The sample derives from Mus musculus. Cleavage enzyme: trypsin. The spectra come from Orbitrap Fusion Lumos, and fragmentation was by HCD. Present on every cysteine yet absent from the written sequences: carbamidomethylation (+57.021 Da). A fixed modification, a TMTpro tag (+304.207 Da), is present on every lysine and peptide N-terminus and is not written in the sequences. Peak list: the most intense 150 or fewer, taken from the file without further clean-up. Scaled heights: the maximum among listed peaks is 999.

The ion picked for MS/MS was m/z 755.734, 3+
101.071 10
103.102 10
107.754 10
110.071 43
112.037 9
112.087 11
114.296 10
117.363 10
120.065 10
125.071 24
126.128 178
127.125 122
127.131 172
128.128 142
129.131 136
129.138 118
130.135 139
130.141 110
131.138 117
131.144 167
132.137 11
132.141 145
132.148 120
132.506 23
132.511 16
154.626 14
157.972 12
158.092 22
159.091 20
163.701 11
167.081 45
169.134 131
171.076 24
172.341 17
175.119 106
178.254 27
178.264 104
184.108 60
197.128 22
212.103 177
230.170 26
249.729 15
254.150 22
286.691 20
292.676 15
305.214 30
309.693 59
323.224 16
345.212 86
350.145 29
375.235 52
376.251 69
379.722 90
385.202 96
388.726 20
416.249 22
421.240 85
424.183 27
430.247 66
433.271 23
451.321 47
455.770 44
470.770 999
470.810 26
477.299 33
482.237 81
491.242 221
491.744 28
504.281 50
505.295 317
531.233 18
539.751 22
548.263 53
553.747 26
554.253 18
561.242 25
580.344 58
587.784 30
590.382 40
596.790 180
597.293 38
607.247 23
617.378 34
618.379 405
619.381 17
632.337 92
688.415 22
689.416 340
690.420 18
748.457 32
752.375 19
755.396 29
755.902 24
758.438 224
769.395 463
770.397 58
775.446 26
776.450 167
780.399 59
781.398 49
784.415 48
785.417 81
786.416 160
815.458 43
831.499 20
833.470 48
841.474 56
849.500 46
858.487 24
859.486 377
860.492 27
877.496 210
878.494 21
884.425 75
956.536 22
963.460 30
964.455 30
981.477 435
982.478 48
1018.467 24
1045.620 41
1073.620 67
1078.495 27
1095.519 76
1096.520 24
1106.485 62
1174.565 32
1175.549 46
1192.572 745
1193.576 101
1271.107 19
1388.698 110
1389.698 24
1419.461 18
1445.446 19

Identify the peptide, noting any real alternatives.
AELASTPVPNPDHQESLR [near certain]

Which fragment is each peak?
101.071 imm. Q, 110.071 imm. H, 112.087 imm. R-NH3, 126.128 reporter, 127.125 reporter, 127.131 reporter, 128.128 reporter, 129.131 reporter, 129.138 reporter, 130.135 reporter, 130.141 reporter, 131.138 reporter, 131.144 reporter, 132.137 reporter, 132.141 reporter, 132.148 reporter, 158.092 y(1)-NH3, 169.134 internal PV-CO, 175.119 y(1), 184.108 internal PN-CO, 197.128 internal PV, 212.103 internal PN, 305.214 tag ion, 350.145 internal PDH, 375.235 y(3), 376.251 b(1), 385.202 y(6)++, 424.183 internal PNPD, 477.299 a(2), 482.237 y(8)-H2O++, 491.242 y(8)++, 491.744 y(8)++ M+1, 504.281 y(4), 505.295 b(2), 539.751 y(9)-NH3++, 548.263 y(9)++, 561.242 internal PNPDH, 587.784 y(10)-H2O++, 590.382 a(3), 596.790 y(10)++, 597.293 y(10)++ M+1, 607.247 internal PDHQE, 618.379 b(3), 619.381 b(3) M+1, 632.337 y(5), 689.416 b(4), 690.420 b(4) M+1, 748.457 a(5), 752.375 y(6)-NH3, 758.438 b(5)-H2O, 769.395 y(6), 770.397 y(6) M+1, 776.450 b(5), 849.500 a(6), 859.486 b(6)-H2O, 860.492 b(6)-H2O M+1, 877.496 b(6), 878.494 b(6) M+1, 884.425 y(7), 956.536 b(7)-H2O, 963.460 y(8)-H2O, 964.455 y(8)-H2O M+1, 981.477 y(8), 982.478 y(8) M+1, 1045.620 a(8), 1073.620 b(8), 1078.495 y(9)-NH3, 1095.519 y(9), 1096.520 y(9) M+1, 1174.565 y(10)-H2O, 1175.549 y(10)-NH3, 1192.572 y(10), 1193.576 y(10) M+1, 1388.698 y(12), 1389.698 y(12) M+1

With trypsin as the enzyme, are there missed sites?
There are none.